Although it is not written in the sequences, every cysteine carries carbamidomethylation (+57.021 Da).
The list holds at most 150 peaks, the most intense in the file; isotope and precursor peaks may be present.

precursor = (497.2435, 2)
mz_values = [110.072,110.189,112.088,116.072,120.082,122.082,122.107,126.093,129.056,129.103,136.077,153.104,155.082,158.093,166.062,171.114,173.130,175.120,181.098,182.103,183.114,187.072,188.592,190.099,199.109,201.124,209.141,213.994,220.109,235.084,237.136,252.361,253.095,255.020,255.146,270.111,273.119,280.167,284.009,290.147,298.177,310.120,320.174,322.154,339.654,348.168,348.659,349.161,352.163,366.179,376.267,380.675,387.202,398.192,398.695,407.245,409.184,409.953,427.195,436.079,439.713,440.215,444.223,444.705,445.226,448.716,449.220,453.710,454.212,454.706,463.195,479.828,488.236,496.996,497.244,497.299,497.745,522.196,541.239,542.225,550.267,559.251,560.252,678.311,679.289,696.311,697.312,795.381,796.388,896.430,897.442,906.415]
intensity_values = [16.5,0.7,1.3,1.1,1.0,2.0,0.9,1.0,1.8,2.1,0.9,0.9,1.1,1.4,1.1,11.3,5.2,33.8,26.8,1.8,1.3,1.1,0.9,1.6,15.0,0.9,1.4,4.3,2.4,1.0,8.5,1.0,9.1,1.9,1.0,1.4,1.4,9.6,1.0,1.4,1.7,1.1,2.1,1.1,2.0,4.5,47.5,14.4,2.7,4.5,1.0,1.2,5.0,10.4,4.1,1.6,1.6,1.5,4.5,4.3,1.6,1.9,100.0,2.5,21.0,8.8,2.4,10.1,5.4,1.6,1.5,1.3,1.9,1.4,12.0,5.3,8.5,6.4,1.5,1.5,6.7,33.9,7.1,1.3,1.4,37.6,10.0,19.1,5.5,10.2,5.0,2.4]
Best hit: PTVHDGPDR, high, 99%
Modifications: none
Chemical formula: C41H64N14O15
Theoretical neutral mass: 992.4676 Da
Precursor mass error: +4.9 ppm
Cleavages seen: 8 of 8
Species: Homo sapiens
Observed mass: 992.472 Da
Order not fixed by the main ion series: none
Assigned peaks: Imm-H 110.072; Imm-R-NH3 112.088; internal GP 155.082; y1-NH3 158.093; a2 171.114; internal TV-CO 173.130; y1 175.120; b2-H2O 181.098; b2-H2O isotope 182.103; internal TV-H2O 183.114; b2 199.109; internal TV 201.124; internal VH-CO 209.141; internal VH 237.136; internal HD 253.095; internal DGP 270.111; y2-NH3 273.119; b3-H2O 280.167; y2 290.147; b3 298.177; y6-H2O^2+ 339.654; y6^2+ 348.659; y6^2+ isotope 349.161; internal VHD 352.163; y3 387.202; y7^2+ 398.192; y7^2+ isotope 398.695; internal VHDG 409.184; y4-NH3 427.195; y8-H2O^2+ 439.713; y4 444.223; y4 isotope 445.226; y8^2+ 448.716; y8^2+ isotope 449.220; p-H2O^2+ 488.236; p^2+ 497.244; p^2+ isotope 497.745; y5-H2O 541.239; y5-NH3 542.225; b5 550.267; y5 559.251; y5 isotope 560.252; y6-NH3 679.289; y6 696.311; y6 isotope 697.312; y7 795.381; y7 isotope 796.388; y8 896.430; y8 isotope 897.442

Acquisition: The biological source of the sample is Homo sapiens. The method of fragmentation was HCD.